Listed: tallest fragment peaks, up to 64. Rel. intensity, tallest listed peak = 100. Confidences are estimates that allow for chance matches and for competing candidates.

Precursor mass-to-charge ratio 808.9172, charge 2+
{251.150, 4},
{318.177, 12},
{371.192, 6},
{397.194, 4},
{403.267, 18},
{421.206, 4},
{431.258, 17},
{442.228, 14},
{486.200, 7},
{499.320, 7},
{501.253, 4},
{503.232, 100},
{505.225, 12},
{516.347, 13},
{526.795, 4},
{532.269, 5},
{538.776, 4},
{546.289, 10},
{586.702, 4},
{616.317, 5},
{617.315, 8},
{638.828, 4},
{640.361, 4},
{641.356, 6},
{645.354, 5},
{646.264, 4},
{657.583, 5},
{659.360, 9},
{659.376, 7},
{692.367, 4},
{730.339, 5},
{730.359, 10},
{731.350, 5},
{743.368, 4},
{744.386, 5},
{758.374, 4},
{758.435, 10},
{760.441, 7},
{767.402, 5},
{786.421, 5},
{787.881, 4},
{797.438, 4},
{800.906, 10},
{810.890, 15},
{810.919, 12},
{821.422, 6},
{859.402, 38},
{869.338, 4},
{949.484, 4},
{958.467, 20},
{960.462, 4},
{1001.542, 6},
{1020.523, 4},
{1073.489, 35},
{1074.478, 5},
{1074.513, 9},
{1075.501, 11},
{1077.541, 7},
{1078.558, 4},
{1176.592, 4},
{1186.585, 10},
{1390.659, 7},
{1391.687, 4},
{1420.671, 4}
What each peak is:
503.232	y4+
616.317	y5+
730.359	y6+
859.402	y7+
958.467	y8+
1073.489	y9+
1186.585	y10+
1390.659	y12+
431.258	b4+
659.376	b6+
758.435	b7+
486.200	y4-NH3+
421.206	y7-H2O++
743.368	y13-H2O++
641.356	b6-H2O+
403.267	a4+
318.177	int LGF
ID: LLGFLDVENIPC[Carbamidomethyl]AR
Est. probability: 0.99
Lower-ranked matches: -
Mods: carbamidomethylation on C12; Calculated mass: 1615.8392 Da; Precursor mass error: -12.0 ppm; Cleavages seen: 8 of 13; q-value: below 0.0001; Neutral mass: 1615.820 Da; Residues the ladder does not order: G3-F4, P11-R14

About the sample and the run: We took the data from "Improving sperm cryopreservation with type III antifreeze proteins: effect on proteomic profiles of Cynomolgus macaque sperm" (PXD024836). The sample: organism: Macaca fascicularis; material: sperm. Protease used: trypsin. Tandem mass spectra were obtained on timsTOF Pro.